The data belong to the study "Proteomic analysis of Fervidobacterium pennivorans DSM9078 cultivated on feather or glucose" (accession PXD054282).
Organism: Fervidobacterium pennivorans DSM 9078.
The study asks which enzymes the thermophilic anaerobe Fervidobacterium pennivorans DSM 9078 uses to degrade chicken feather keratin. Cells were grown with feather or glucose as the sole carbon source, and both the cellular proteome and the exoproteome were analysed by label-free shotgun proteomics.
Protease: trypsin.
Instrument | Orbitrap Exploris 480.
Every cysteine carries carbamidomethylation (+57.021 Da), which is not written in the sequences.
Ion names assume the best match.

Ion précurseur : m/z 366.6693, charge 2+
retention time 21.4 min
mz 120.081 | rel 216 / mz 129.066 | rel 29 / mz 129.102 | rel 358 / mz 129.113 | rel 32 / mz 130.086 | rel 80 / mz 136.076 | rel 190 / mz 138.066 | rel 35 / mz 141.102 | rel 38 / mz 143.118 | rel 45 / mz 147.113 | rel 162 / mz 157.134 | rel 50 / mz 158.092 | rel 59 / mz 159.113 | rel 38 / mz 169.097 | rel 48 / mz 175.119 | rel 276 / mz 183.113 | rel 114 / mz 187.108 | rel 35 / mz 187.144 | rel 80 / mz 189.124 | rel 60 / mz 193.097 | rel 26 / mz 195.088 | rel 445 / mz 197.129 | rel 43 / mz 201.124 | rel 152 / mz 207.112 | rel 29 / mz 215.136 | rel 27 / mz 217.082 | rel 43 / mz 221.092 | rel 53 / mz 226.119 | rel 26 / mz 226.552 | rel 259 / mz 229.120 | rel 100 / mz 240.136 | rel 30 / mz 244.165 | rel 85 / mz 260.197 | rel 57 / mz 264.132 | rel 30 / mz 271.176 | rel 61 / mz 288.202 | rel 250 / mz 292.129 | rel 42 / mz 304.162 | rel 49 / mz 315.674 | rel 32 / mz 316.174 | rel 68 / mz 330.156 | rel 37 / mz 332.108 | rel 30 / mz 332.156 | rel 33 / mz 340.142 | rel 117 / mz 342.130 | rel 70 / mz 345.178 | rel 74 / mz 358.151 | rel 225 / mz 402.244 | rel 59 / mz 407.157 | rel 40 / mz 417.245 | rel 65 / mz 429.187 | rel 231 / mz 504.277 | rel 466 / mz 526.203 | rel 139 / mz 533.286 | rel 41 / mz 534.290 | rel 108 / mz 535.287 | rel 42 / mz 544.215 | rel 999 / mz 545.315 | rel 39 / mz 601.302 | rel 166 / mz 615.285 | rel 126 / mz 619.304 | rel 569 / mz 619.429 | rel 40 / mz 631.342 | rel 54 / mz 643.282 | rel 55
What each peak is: 189.124 y2 +VA, 195.088 b2 +HG, 358.151 b3 +Y, 429.187 b4 +A, 544.215 b5 +D, 643.282 b6 +V, 340.142 b3-H2O, 526.203 b5-H2O, 330.156 a3, 615.285 a6, 292.129 internal GYA, 407.157 internal GYAD, 136.076 imm(Y)
Matches: {"HGYADVA": "90%"}
Formula: C32H45N9O11
Theoretical neutral mass: 731.3239 Da
Organism: Fervidobacterium pennivorans
Neutral mass: 731.324 Da
Peptide ends: one end was not made by the enzyme
Residues whose order the peaks leave open: H1-G2